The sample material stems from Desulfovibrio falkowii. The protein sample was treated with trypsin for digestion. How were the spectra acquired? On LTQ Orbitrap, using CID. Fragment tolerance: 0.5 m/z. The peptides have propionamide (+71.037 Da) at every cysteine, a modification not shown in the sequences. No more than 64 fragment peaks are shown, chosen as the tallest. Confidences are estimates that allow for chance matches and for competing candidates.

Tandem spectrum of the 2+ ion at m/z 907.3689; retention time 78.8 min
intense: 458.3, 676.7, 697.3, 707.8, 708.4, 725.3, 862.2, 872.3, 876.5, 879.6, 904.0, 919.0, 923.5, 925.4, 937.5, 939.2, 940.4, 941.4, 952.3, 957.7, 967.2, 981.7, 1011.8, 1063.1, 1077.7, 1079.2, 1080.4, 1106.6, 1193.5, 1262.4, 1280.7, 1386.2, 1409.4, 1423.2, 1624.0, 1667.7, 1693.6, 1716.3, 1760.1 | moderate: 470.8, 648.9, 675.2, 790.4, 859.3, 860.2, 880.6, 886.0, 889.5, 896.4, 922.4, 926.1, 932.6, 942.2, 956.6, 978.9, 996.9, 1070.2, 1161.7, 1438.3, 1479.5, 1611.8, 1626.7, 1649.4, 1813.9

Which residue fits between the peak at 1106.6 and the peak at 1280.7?
The gap is 174.1, which matches cysteine (C) with propionamide, residue mass 174.0.

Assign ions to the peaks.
[(1193.5, "b10"), (708.4, "b5"), (1106.6, "y10"), (1280.7, "y11"), (862.2, "y8"), (1409.4, "y12"), (1080.4, "b9"), (952.3, "b7"), (1667.7, "b14"), (1649.4, "b14-H2O")]

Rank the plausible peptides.
CTEECPFGALDDDEK
Confidence: 99%

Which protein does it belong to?
Hydrogenase iron-sulfur subunit (Defa_00590, A0ABQ0E4F5), residues 555 to 569.

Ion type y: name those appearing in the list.
y8, y10, y11 and y12.

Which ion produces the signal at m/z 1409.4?
That peak, m/z 1409.4, is y12: the last 12 residues (ECPFGALDDDEK), charge 1+.

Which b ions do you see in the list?
b5, b7, b9, b10 and b14.